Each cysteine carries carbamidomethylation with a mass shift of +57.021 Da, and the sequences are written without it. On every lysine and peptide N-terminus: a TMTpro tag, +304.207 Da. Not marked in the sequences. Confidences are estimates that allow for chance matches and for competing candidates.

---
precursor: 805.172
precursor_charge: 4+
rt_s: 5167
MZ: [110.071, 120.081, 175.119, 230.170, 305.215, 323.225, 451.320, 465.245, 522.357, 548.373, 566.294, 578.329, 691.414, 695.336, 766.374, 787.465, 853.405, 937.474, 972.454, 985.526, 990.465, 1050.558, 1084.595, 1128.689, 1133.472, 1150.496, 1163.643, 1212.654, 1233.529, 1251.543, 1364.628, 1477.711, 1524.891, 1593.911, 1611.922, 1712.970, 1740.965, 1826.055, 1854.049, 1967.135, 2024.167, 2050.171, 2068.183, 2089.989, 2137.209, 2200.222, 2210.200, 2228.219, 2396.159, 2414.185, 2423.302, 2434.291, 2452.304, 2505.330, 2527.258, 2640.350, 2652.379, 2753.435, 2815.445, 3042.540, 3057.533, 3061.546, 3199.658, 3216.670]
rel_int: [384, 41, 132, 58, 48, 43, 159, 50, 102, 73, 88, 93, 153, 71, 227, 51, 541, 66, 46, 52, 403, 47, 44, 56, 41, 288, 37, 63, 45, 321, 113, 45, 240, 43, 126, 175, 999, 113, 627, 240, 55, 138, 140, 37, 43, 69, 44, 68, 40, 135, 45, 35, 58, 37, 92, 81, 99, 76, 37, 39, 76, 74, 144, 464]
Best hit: CLILPARPALDSELLTCHSAEYVER
Assignment confidence: firm, 99%
Lower-ranked matches: none close
Matched intensity: 80%
Bond coverage: 18 of 24
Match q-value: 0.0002
Species: Rattus norvegicus
Measured neutral mass: 3216.659 Da
Ions assigned: 175.12 [y1], 566.29 [y4], 695.34 [y5], 766.37 [y6], 853.41 [y7], 990.47 [y8], 1150.50 [y9], 1251.54 [y10], 1364.63 [y11], 1477.71 [y12], 2089.99 [y18], 2414.19 [y21], 2527.26 [y22], 2640.35 [y23], 2753.44 [y24], 465.25 [b1], 578.33 [b2], 691.41 [b3], 1128.69 [b7], 1524.89 [b11], 1611.92 [b12], 1740.97 [b13], 1854.05 [b14], 1967.14 [b15], 2068.18 [b16], 2228.22 [b17], 2452.30 [b19], 2652.38 [b21], 2815.45 [b22], 972.45 [y8-H2O], 1133.47 [y9-NH3], 1233.53 [y10-H2O], 2396.16 [y21-H2O], 1593.91 [b12-H2O], 2050.17 [b16-H2O], 2210.20 [b17-H2O], 2434.29 [b19-H2O], 2505.33 [b20-H2O], 1712.97 [a13], 1826.06 [a14], 2200.22 [a17], 110.07 [immonium H], 305.22 [tag ion]

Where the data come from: Species: Rattus norvegicus. Digestion: trypsin. Run on Q Exactive HF.